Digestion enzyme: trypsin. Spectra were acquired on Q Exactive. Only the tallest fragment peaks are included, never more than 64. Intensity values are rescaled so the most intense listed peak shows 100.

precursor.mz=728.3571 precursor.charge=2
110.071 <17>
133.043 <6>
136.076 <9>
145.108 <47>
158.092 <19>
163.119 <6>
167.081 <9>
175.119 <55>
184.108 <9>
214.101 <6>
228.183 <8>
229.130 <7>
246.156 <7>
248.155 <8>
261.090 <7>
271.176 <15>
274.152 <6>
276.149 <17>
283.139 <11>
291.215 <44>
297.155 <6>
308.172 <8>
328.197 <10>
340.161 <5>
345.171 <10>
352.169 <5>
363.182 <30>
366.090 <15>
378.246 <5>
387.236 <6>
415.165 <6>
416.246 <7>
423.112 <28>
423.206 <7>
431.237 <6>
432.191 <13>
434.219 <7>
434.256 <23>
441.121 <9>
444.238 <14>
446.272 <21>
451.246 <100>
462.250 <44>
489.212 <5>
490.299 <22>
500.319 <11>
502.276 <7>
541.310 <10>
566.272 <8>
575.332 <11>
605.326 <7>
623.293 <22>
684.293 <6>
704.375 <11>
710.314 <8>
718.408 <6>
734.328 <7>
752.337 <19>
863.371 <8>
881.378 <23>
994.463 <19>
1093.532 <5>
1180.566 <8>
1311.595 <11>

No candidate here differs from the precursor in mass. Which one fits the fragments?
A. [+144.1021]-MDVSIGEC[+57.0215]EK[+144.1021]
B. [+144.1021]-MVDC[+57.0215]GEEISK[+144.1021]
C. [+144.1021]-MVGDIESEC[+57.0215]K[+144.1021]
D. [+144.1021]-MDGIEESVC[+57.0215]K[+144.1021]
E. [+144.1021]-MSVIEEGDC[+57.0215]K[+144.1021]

E: [+144.1021]-MSVIEEGDC[+57.0215]K[+144.1021]. Series b and y, matched ions: 3 for A, 4 for B, 4 for C, 4 for D and 14 for E.

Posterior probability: 0.99
Fragment matches: {"immonium C(cam)": 133.043, "whole tag": 145.108, "a1": 248.155, "b1": 276.149, "y1": 291.215, "b2-H2O": 345.171, "b2": 363.182, "y6-H2O++": 432.191, "y2-NH3": 434.219, "a3": 434.256, "b3-H2O": 444.238, "y2": 451.246, "b3": 462.250, "y3": 566.272, "b4": 575.332, "y4": 623.293, "b5": 704.375, "y5-H2O": 734.328, "y5": 752.337, "y6-H2O": 863.371, "y6": 881.378, "y7": 994.463, "y8": 1093.532, "y9": 1180.566}